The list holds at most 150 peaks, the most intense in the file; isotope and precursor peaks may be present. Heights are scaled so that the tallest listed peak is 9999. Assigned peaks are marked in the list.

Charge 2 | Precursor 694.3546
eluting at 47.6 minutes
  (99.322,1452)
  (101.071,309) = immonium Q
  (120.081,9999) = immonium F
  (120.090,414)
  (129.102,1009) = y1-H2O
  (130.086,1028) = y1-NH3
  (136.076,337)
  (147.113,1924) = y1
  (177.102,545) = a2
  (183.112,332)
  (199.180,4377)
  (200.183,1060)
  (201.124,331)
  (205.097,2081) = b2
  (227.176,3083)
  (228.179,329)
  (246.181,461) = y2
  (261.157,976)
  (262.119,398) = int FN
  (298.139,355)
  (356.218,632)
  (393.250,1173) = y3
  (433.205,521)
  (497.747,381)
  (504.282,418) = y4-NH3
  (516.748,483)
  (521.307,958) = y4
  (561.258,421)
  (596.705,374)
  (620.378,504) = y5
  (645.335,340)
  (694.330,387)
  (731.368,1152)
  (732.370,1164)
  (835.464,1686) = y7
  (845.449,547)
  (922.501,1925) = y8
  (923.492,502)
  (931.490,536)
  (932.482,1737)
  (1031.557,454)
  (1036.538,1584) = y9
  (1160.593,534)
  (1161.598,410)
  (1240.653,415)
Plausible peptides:
#1 FGFNSSQVQFVK (confident)
PTMs: none; Molecular formula: C65H94N16O18; Theoretical neutral mass: 1386.6932 Da; From protein: Target of rapamycin complex 1 subunit KOG1 (KOG1, P38873); Observed mass: 1386.695 Da
Likely interfering peptide: LLEVSLGIQGDNK/2 at m/z 693.38, with b2 227.176, y2 261.157, b3 356.218, y4 433.205, y5 561.258, y7 731.368

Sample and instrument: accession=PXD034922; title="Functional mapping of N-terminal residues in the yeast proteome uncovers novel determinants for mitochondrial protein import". Sample organism: Saccharomyces cerevisiae. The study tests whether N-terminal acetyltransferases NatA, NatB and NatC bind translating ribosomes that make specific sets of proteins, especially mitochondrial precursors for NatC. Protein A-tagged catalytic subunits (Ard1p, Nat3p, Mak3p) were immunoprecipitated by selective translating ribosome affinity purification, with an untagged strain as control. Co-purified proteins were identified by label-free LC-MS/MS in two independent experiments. Experimental condition: strain: BY4741; material: cells; genotype: MAK3-protein A tagged; treatment: bait Mak3p (NatC); extract: IgG affinity purification of translating ribosomes (sel-TRAP). The proteins had been digested by trypsin. Instrument: Q Exactive (fragmentation by HCD).